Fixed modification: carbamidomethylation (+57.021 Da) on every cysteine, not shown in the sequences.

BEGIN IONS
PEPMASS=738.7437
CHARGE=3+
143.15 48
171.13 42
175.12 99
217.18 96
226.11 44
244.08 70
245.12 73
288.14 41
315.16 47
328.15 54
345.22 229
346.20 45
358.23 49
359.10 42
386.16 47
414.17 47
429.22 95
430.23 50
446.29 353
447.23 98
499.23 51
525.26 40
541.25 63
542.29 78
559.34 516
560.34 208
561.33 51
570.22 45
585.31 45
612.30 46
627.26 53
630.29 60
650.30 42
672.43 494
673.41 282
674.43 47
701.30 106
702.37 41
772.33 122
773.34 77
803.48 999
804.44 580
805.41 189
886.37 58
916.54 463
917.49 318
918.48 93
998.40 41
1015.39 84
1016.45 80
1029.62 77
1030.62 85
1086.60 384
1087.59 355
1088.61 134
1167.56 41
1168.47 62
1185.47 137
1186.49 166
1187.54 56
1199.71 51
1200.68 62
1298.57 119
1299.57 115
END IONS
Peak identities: {"y7": 803.48, "y7 M+1": 804.44, "y5": 559.34, "y6": 672.43, "y8": 916.54, "y10": 1086.60, "y4": 446.29, "y8 M+1": 917.49, "y6 M+1": 673.41, "y3": 345.22, "y5 M+1": 560.34, "b12": 1185.47, "b8": 772.33, "b13": 1298.57, "b13 M+1": 1299.57, "b7": 701.30, "y1": 175.12, "y4 M+1": 447.23, "y4-NH3 or b4-NH3": 429.22, "b10": 1015.39, "b8 M+1": 773.34, "y9": 1029.62, "b2": 244.08, "b6": 630.29, "b9": 886.37, "y3-NH3": 328.15, "b10-H2O 2+": 499.23, "y11": 1199.71, "b6-H2O": 612.30, "b2-H2O": 226.11, "y2": 288.14, "b7 M+1": 702.37, "b12-H2O": 1167.56, "b10-NH3": 998.40}
Sequence: DKDSIAAANELGLIMILTGIR
Chance of being right: 99%
Formula: C96H168N26O31S
Theoretical neutral mass: 2213.2090 Da
Mass error: +0.1 ppm
Intensity explained: 74%
Backbone bonds with an ion: 16 of 20
Source protein: Bifunctional purine biosynthesis protein PurH (purH, Q116T4)
Residues: 493-513
Taxon: Trichodesmium erythraeum
Observed mass: 2213.209 Da
Order taken from the database: D1-K2, D3-A6

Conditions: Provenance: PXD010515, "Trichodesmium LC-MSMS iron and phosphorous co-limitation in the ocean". The sample derives from Trichodesmium erythraeum IMS101. Sample conditions: strain: IMS101. The protease used was trypsin. Tandem mass spectra were obtained on Orbitrap Fusion. Fragment tolerance: 0.5 m/z.